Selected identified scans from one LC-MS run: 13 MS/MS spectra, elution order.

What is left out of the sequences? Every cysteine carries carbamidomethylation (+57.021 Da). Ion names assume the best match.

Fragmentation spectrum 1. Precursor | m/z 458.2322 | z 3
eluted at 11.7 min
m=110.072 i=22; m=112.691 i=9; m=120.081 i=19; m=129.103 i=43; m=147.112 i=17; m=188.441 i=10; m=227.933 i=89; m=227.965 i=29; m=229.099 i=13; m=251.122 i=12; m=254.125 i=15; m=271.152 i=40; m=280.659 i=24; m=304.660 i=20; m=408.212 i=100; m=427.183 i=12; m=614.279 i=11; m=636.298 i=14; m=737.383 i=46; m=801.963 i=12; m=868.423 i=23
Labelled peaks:
- 147.11: y1
- 737.38: y6
- 868.42: y7
- 271.15: b2
- 408.21: b3
- 636.30: b5
- 129.10: y1-H2O
- 254.13: b2-NH3
- 229.10: int. PM
- 110.07: immonium H
- 120.08: immonium F
Putative IDs:
1. NRHPMFEDKAK	99%
Residues whose order the peaks leave open: N1-R2, F6-A10

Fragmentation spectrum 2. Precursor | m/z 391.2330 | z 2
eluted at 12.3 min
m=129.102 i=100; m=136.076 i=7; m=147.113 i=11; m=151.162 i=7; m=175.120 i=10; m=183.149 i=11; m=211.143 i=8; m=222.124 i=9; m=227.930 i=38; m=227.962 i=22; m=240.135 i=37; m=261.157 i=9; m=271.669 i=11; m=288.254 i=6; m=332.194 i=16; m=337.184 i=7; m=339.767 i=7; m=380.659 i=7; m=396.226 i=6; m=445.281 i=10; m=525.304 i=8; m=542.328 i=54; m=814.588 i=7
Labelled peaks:
- 147.11: y1
- 261.16: y2
- 332.19: y3
- 445.28: y4
- 542.33: y5
- 271.67: y5++
- 240.14: b2
- 337.18: b3
- 129.10: y1-H2O
- 525.30: y5-NH3
- 222.12: b2-H2O
- 183.15: int. PL-CO
- 211.14: int. PL
- 396.23: int. PLAN
Putative IDs:
1. [-17.0265]-QKPLANK	99%
Residues whose order the peaks leave open: Q1-K2

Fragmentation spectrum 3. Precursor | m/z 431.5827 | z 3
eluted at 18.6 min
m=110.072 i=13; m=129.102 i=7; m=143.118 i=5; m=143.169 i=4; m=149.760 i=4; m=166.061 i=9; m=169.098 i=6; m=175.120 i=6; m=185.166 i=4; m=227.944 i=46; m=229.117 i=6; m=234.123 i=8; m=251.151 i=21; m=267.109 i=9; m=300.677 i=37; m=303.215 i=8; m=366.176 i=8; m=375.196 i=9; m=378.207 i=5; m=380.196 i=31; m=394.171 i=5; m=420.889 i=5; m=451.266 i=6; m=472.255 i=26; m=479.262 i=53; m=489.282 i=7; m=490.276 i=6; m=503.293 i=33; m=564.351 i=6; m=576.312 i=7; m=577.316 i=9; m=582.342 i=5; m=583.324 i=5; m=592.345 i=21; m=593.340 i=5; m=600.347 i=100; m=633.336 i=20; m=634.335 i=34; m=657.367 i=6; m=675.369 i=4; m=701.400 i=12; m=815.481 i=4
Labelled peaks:
- 303.22: y2
- 503.29: y4
- 600.35: y5
- 300.68: y5++
- 701.40: y6
- 251.15: b2
- 380.20: b3
- 479.26: b4
- 592.35: b5
- 129.10: y1-H2O
- 582.34: y5-H2O
- 583.32: y5-NH3
- 451.27: a4
- 564.35: a5
- 169.10: int. PA
- 229.12: int. EV
- 267.11: int. HE
- 366.18: int. HEV
- 110.07: immonium H
Putative IDs:
1. IHEVLTPAERK	99%
Residues whose order the peaks leave open: I1-H2, A8-E9, R10-K11

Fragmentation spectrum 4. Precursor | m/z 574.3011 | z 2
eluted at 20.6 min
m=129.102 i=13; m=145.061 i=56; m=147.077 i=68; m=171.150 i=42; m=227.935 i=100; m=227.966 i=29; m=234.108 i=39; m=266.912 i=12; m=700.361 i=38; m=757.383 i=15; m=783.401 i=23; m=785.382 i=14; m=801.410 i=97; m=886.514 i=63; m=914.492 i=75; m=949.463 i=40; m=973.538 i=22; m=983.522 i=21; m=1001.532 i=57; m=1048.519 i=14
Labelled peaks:
- 147.08: y2
- 234.11: y3
- 949.46: y9
- 1048.52: y10
- 700.36: b6
- 801.41: b7
- 914.49: b8
- 1001.53: b9
- 783.40: b7-H2O
- 983.52: b9-H2O
- 171.15: a2
- 145.06: int. SG
Putative IDs:
1. VVSREETLSGA	99%
Residues whose order the peaks leave open: S3-E6, G10-A11

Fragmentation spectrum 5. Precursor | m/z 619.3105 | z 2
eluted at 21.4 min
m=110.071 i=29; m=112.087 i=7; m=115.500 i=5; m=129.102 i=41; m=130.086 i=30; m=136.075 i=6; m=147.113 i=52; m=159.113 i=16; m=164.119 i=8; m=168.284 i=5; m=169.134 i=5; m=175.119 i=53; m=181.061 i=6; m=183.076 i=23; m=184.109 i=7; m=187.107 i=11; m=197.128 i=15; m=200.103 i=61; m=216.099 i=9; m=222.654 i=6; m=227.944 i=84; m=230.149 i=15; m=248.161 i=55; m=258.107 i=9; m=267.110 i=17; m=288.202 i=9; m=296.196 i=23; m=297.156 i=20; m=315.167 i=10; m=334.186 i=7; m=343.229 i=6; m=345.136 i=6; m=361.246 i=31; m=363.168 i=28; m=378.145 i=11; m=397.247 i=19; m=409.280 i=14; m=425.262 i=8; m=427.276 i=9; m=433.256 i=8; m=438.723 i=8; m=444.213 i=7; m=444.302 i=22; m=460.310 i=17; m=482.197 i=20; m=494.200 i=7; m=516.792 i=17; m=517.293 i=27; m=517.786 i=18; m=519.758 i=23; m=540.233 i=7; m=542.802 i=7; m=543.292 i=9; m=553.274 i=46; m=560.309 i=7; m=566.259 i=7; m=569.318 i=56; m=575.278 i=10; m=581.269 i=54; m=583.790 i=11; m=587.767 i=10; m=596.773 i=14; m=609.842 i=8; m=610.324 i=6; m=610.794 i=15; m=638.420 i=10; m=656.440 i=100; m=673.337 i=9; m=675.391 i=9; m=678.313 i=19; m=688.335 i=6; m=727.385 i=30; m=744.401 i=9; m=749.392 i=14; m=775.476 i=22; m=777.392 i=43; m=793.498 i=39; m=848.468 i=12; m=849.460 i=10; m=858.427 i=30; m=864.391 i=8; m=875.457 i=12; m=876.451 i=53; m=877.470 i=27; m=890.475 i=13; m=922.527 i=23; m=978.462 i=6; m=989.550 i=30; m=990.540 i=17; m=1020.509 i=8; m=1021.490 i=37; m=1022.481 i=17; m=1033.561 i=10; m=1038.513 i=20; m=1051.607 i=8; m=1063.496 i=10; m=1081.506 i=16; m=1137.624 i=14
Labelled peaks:
- 175.12: y1
- 444.30: y3
- 744.40: y6
- 875.46: y7
- 1038.51: y8
- 519.76: y8++
- 583.79: y9++
- 200.10: b2
- 363.17: b3
- 494.20: b4
- 1063.50: b9
- 427.28: y3-NH3
- 727.39: y6-NH3
- 858.43: y7-NH3
- 1020.51: y8-H2O
- 1021.49: y8-NH3
- 575.28: y9-NH3++
- 183.08: b2-NH3
- 610.79: p-NH3++
- 112.09: immonium R-NH3
- 136.08: immonium Y
Putative IDs:
1. AQYMANDLRR	98%
Source protein: Glutathione S-transferase kappa (Gstk1, A0AAX6RII6)
Residues whose order the peaks leave open: A5-D7, L8-R9
Probable co-eluting peptide: VSQEHPVVLTK/2 at m/z 618.85, with y1 147.11, b2 187.11, y2 248.16, b3 315.17, y3 361.25, y4 460.31, b5 581.27, b7 777.39, b8 876.45, y8 922.53, y10 1137.62

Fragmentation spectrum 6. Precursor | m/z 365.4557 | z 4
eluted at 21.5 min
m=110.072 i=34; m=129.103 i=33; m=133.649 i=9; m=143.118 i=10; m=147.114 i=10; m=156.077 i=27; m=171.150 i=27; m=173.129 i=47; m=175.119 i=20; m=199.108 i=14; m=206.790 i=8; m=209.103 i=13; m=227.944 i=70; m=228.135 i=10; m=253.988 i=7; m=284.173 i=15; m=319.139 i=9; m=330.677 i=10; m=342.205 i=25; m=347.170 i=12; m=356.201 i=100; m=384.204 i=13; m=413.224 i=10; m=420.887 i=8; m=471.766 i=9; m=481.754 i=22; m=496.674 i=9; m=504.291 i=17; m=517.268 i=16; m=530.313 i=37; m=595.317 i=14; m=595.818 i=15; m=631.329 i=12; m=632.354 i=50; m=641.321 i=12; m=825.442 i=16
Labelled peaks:
- 156.08: y1
- 319.14: y2
- 641.32: y5
- 825.44: y7
- 413.22: y7++
- 481.75: y8++
- 517.27: y9++
- 595.32: y11++
- 420.89: y12+++
- 171.15: a2
- 228.14: int. VAG
- 110.07: immonium H
- 595.82: y11++ iso1
Putative IDs:
1. VVAGVAHALGHKYH	99%
Residues whose order the peaks leave open: G4-V5, A8-L9, G10-K12

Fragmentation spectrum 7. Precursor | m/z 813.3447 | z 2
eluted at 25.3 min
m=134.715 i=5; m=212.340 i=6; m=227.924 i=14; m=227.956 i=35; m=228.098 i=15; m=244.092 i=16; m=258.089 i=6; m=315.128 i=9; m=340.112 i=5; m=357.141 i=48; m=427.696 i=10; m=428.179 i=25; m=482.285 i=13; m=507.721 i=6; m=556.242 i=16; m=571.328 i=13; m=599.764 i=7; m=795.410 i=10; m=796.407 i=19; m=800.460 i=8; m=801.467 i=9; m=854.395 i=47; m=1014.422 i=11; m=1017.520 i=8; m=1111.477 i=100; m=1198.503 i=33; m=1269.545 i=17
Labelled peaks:
- 482.29: y4
- 854.40: y7
- 427.70: y7++
- 1014.42: y8
- 507.72: y8++
- 1111.48: y9
- 556.24: y9++
- 1198.50: y10
- 599.76: y10++
- 1269.55: y11
- 228.10: b2
- 357.14: b3
- 428.18: b4
- 340.11: b3-NH3
- 244.09: int. NE
- 258.09: int. PC
- 315.13: int. NEA
Putative IDs:
1. [+42.0106]-ANEASPCPCDIGHR	99%
Source protein: Carboxymethylenebutenolidase homolog (Cmbl, G5B709)
Residues whose order the peaks leave open: A1-N2, P8-D10, I11-R14

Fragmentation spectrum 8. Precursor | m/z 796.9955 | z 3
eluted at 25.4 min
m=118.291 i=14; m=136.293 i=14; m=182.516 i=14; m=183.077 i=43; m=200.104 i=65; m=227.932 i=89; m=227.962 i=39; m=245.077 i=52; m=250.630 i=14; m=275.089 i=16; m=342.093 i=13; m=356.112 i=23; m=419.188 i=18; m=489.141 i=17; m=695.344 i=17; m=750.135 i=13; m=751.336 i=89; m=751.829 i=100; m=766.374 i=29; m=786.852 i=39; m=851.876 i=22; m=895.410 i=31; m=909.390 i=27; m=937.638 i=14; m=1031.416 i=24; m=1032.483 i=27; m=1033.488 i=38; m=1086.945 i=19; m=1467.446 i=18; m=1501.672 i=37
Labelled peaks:
- 419.19: y3
- 695.34: y5
- 766.37: y6
- 895.41: y7
- 1032.48: y8
- 1501.67: y12
- 751.34: y12++
- 786.85: y13++
- 200.10: b2
- 245.08: y2-H2O
- 1086.95: y18-NH3++
- 183.08: b2-NH3
Putative IDs:
1. AQEDEDEAPDQEHEAYLRED	90%
Residues whose order the peaks leave open: A1-Q2, E3-E7, P9-E12, Y16-L17, R18-D20

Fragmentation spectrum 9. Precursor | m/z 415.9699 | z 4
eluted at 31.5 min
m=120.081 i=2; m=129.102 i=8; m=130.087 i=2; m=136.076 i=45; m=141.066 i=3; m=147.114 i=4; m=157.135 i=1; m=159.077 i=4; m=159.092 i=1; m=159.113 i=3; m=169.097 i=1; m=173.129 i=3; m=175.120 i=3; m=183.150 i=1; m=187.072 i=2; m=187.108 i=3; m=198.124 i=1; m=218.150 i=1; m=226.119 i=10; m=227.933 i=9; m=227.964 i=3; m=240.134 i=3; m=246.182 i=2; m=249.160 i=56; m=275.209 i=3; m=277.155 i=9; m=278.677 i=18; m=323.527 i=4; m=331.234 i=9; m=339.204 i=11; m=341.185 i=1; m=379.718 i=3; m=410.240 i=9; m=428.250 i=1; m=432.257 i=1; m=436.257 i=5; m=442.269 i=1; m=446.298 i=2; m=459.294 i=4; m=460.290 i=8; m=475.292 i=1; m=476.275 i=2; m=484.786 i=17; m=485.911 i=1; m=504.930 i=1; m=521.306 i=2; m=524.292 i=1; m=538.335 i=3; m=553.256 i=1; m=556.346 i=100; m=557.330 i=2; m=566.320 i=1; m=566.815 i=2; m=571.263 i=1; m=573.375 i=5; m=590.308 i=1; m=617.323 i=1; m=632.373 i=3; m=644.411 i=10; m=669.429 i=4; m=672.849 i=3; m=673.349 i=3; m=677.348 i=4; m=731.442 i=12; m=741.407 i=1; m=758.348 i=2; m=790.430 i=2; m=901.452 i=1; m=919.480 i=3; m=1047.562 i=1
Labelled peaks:
- 147.11: y1
- 275.21: y2
- 475.29: y4
- 590.31: y5
- 677.35: y6
- 790.43: y7
- 919.48: y8
- 1047.56: y9
- 524.29: y9++
- 617.32: y10++
- 341.19: y11++++
- 129.10: y1-H2O
- 130.09: y1-NH3
- 901.45: y8-H2O
- 672.85: y11-NH3++
- 159.09: immonium W
- 673.35: y11-NH3++ iso1
Putative IDs:
1. LGEQWKELSDAEKK	90%
Residues whose order the peaks leave open: L1-E3, A11-E12

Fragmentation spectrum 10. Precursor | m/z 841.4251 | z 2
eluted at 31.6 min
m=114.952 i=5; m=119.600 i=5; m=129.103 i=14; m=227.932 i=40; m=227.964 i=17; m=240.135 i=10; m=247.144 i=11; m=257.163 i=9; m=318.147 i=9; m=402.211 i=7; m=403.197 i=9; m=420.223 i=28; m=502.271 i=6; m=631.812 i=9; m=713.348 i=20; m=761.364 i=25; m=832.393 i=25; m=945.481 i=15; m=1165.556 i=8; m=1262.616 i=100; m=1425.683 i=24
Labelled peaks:
- 761.36: y6
- 832.39: y7
- 945.48: y8
- 1165.56: y10
- 1262.62: y11
- 631.81: y11++
- 1425.68: y12
- 713.35: y12++
- 257.16: b2
- 420.22: b3
- 240.14: b2-NH3
- 402.21: b3-H2O
- 403.20: b3-NH3
- 318.15: int. YPG
Putative IDs:
1. KQYPGYLAPETCVR	90%
Residues whose order the peaks leave open: K1-Q2, G5-Y6, P9-R14

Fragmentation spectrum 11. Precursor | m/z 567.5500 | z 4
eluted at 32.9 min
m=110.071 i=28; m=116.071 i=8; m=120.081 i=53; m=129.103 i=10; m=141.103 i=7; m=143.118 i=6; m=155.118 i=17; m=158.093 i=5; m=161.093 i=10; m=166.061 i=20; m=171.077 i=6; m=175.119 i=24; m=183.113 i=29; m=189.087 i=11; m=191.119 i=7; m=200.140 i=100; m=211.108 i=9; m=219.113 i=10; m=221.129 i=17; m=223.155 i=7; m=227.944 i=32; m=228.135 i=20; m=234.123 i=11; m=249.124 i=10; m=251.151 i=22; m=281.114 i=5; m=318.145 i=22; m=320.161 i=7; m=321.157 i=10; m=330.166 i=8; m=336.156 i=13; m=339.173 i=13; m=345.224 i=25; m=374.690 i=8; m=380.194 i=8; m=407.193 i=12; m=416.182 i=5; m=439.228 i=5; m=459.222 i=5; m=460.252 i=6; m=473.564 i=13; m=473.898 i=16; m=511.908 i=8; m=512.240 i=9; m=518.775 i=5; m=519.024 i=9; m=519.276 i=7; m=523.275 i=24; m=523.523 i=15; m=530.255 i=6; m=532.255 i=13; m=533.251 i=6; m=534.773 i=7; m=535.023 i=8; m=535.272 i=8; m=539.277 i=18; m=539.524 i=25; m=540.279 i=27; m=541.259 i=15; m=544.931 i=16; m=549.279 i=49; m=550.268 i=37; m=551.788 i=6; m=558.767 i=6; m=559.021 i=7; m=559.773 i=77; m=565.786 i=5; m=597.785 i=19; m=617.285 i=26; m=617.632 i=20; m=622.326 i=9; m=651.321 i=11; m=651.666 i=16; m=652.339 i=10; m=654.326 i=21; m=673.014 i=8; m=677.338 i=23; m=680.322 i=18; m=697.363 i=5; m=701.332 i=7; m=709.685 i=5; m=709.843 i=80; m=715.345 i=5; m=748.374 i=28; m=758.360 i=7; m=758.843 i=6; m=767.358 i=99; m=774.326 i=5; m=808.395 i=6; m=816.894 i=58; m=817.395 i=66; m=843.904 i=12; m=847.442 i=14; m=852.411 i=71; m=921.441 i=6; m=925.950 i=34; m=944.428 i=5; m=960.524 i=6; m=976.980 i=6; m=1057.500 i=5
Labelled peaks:
- 175.12: y1
- 439.23: y3
- 540.28: y4
- 677.34: y5
- 339.17: y5++
- 748.37: y6
- 374.69: y6++
- 847.44: y7
- 960.52: y8
- 673.01: y17+++
- 539.28: y18++++
- 251.15: b2
- 380.19: b3
- 597.79: b10++
- 654.33: b11++
- 158.09: y1-NH3
- 330.17: y5-H2O++
- 223.16: a2
- 110.07: immonium H
- 539.52: y18++++ iso1
Putative IDs:
1. IHEVGRM[+15.9949]EPELLVAHTYTR	90%
Residues whose order the peaks leave open: V4-E10, Y17-T18

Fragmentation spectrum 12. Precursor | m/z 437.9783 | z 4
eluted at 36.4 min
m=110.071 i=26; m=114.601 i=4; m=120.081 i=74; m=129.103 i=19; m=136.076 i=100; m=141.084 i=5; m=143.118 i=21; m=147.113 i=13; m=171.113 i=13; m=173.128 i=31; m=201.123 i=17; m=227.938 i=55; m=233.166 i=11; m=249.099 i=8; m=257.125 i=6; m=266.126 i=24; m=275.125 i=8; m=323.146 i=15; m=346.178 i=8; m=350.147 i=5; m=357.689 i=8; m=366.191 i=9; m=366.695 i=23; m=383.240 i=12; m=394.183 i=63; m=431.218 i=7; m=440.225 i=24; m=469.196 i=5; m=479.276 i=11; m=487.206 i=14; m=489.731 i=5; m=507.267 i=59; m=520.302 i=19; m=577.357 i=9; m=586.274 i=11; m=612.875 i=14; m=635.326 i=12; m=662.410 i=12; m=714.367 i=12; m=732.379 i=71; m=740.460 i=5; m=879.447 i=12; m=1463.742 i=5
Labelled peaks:
- 147.11: y1
- 383.24: y3
- 520.30: y4
- 635.33: y5
- 732.38: y6
- 366.70: y6++
- 879.45: y7
- 440.23: y7++
- 266.13: b2
- 323.15: b3
- 394.18: b4
- 507.27: b5
- 129.10: y1-H2O
- 714.37: y6-H2O
- 357.69: y6-H2O++
- 431.22: y7-H2O++
- 249.10: b2-NH3
- 366.19: a4
- 479.28: a5
- 173.13: int. SL-CO
- 201.12: int. SL
- 257.13: int. QGA
- 275.13: int. HH
- 350.15: int. PDH
- 487.21: int. PDHH
- 586.27: int. PDHHV
- 110.07: immonium H
- 120.08: immonium F
- 136.08: immonium Y
Putative IDs:
1. HQGALYSLFPDHHVK	99%
Source protein: Regucalcin (Rgn, A0AAX6QAM2)
Residues whose order the peaks leave open: H1-Q2, Y6-L8, H13-V14

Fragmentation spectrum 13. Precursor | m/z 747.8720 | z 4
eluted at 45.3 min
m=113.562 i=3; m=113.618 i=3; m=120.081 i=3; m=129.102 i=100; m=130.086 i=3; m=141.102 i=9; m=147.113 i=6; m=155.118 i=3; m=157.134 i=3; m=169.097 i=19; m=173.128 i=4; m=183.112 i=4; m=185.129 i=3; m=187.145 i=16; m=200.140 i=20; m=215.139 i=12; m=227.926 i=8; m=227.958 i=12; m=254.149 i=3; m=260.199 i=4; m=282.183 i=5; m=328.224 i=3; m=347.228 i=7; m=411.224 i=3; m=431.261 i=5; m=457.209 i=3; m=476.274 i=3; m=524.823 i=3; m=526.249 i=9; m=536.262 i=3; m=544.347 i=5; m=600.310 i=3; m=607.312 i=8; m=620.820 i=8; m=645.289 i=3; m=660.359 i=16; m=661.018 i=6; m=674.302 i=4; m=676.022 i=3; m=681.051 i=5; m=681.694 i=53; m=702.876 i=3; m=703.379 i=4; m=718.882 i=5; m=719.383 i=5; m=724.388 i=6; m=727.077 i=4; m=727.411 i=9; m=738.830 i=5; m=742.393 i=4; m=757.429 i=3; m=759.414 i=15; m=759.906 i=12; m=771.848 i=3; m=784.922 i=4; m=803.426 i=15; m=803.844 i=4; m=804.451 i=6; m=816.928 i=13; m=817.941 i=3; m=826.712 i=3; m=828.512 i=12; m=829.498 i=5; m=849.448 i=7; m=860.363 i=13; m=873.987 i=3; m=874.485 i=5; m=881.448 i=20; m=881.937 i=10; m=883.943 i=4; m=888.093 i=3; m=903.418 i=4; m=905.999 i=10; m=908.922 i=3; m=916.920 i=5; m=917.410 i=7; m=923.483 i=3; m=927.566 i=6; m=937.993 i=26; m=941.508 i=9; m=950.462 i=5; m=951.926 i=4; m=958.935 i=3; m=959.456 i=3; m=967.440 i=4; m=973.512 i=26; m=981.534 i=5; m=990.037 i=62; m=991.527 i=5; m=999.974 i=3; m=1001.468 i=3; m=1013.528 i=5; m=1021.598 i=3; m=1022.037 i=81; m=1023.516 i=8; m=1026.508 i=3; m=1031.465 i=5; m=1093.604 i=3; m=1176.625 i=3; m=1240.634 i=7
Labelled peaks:
- 147.11: y1
- 260.20: y2
- 431.26: y4
- 544.35: y5
- 927.57: y9
- 600.31: b5
- 536.26: b9++
- 674.30: b11++
- 738.83: b12++
- 860.36: b14++
- 916.92: b15++
- 967.44: b16++
- 645.29: b16+++
- 1031.47: b17++
- 129.10: y1-H2O
- 130.09: y1-NH3
- 950.46: y17-H2O++
- 958.94: b16-NH3++
Putative IDs:
1. RITNDAREDEM[+15.9949]EENLTQVGNILGNLK	90%
Source protein: Synaptosomal-associated protein (Snap23, G5BM31)
Residues whose order the peaks leave open: R1-D5, A6-D9, E10-M11, E13-N14, V18-I21, G23-N24

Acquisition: Species in the dataset: Mus musculus and Heterocephalus glaber. Experimental condition: extract: in-gel tryptic digest. Cleaved with trypsin. Instrument: Orbitrap Exploris 480, HCD.